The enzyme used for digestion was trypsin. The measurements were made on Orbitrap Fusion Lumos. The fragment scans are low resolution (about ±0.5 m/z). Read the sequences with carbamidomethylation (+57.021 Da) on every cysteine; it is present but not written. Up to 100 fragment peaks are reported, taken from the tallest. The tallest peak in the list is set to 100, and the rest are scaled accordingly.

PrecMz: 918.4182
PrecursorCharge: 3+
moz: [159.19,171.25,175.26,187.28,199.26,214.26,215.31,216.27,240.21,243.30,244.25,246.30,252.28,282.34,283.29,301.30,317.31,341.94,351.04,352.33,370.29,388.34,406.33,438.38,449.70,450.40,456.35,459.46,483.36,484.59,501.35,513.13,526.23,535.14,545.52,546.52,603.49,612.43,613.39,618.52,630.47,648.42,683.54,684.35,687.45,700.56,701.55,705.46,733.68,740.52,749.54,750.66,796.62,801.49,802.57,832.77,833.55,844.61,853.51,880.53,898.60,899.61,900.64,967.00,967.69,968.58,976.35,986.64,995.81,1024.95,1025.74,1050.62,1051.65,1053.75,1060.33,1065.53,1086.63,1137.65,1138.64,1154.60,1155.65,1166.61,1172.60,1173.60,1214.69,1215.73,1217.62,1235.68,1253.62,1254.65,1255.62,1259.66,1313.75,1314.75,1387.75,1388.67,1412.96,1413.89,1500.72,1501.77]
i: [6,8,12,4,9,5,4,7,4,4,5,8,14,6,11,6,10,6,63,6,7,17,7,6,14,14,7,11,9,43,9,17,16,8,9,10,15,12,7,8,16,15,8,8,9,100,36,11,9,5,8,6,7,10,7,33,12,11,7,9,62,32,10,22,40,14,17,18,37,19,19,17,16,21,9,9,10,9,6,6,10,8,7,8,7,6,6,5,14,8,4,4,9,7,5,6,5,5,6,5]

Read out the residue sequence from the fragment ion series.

With m/z 918.4182 and charge 3+, the precursor has a neutral mass of 2752.233 Da.

y fragments, read from the C-terminus, starting with one water and one proton (19.018):
y1 175.26: +156.24 = R
y2 246.30: +71.04 = A
y3 317.31: +71.01 = A
y4 388.34: +71.03 = A
y5 459.46: +71.12 = A
y6 546.52: +87.06 = S
y7 603.49: +56.97 = G
y8 700.56: +97.07 = P
y9 801.49: +100.93 = T
y10 898.60: +97.11 = P
y(n) 1065.53: +166.93 = a stretch of undetermined residues
y(n) 1166.61: +101.08 = T
y(n) 1253.62: +87.01 = S
From the last y ion to the intact peptide (MH+): 1499.62 = a stretch of undetermined residues

b ladder as read from the N-terminus, with a proton (1.007) as the base:
b(n) 406.33: +405.32 = a stretch of undetermined residues
b(n) 648.42: +242.09 = possibly E + L/I, or K/Q + N
b(n) 705.46: +57.04 = G
b(n) 986.64: +281.18 = a stretch of undetermined residues
b(n) 1172.60: +185.96 = W
b(n) 1259.66: +87.06 = S
b(n) 1387.75: +128.09 = K/Q
b(n) 1500.72: +112.97 = L/I

That gives [405.32][242.09]G[281.18]WS(K/Q)LST[166.93]PTPGSAAAAR; these steps do not settle the rest. L stands for leucine or isoleucine, which have the same mass.

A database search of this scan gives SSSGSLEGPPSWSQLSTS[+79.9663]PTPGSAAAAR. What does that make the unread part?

The gap of 405.32 is SSSGS, calculated 405.150.
The gap of 242.09 is LE, calculated 242.127.
The gap of 281.18 is PPS, calculated 281.138.
The gap of 166.93 is S[+79.9663], calculated 166.998.
Total: 2752.234 Da calculated, 2752.233 Da from the precursor.

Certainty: 95%
Fragment ions:
m/z 175.26: y1+
m/z 246.30: y2+
m/z 317.31: y3+
m/z 388.34: y4+
m/z 459.46: y5+
m/z 546.52: y6+
m/z 603.49: y7+
m/z 700.56: y8+
m/z 351.04: y8++
m/z 801.49: y9+
m/z 898.60: y10+
m/z 1065.53: y11+
m/z 1166.61: y12+
m/z 1253.62: y13+
m/z 1024.95: y20++
m/z 1053.75: y21++
m/z 406.33: b5+
m/z 648.42: b7+
m/z 705.46: b8+
m/z 986.64: b11+
m/z 1172.60: b12+
m/z 1259.66: b13+
m/z 1387.75: b14+
m/z 1500.72: b15+
m/z 370.29: y4-H2O+
m/z 880.53: y10-H2O+
m/z 484.59: y11-H3PO4++
m/z 535.14: y12-H3PO4++
m/z 1235.68: y13-H2O+
m/z 244.25: b3-H2O+
m/z 301.30: b4-H2O+
m/z 501.35: b6-H2O+
m/z 687.45: b8-H2O+
m/z 1154.60: b12-H2O+
m/z 630.47: b7-H2O+ or b13++
m/z 967.69: y11-H3PO4+ or y19-H2O++
m/z 976.35: y20-H3PO4++ or y19++
m/z 1155.65: y13-H3PO4+ or b12-NH3+
m/z 159.19: immonium W
m/z 701.55: y8+ iso1
m/z 1501.77: b15+ iso1